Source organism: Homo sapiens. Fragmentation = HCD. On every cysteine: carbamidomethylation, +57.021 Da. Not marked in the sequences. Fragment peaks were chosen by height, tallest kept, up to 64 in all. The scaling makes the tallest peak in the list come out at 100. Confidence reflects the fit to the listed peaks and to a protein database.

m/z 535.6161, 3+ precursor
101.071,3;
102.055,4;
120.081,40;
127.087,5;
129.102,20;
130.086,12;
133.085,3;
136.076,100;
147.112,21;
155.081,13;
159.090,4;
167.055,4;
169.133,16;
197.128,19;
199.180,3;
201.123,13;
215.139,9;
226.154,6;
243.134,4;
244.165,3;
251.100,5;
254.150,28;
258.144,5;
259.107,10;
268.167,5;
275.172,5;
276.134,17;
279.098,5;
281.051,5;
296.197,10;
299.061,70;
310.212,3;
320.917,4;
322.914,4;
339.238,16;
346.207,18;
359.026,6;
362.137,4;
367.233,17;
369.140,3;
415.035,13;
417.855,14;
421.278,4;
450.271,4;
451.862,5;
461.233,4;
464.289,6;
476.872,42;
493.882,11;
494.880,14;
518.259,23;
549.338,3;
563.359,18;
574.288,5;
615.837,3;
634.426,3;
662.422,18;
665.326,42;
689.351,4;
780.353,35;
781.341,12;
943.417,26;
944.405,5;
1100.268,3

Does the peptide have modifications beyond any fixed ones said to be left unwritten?
No reportable modification.

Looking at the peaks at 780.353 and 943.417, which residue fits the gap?
Spacing 163.064 -> tyrosine (Y), residue mass 163.063.

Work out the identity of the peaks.
136.076: Y immonium; 665.326: y6+; 120.081: F immonium; 780.353: y7+; 254.150: b3+; 943.417: y8+; 518.259: y5+; 147.112: y1+; 129.102: y1-H2O+; 197.128: int PV; 563.359: b6+; 662.422: b7+; 346.207: y3+; 367.233: b4+; 339.238: a4+; 169.133: int PV-CO; 155.081: b2+; 130.086: y1-NH3+; 296.197: int PVV; 464.289: b5+; 226.154: a3+; 279.098: int YD; 258.144: y2-NH3+; 574.288: int PVVYD; 127.087: a2+; 275.172: y2+; 461.233: y4+; 634.426: a7+; 101.071: Q immonium; 310.212: int PVI

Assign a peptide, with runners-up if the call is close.
#1 GPVIPVVYDFGDAQK | 99%

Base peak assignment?
m/z 136.076 is assigned as Y immonium, that is, the immonium ion of tyrosine.

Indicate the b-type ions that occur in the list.
b2, b3, b4, b5, b6 and b7.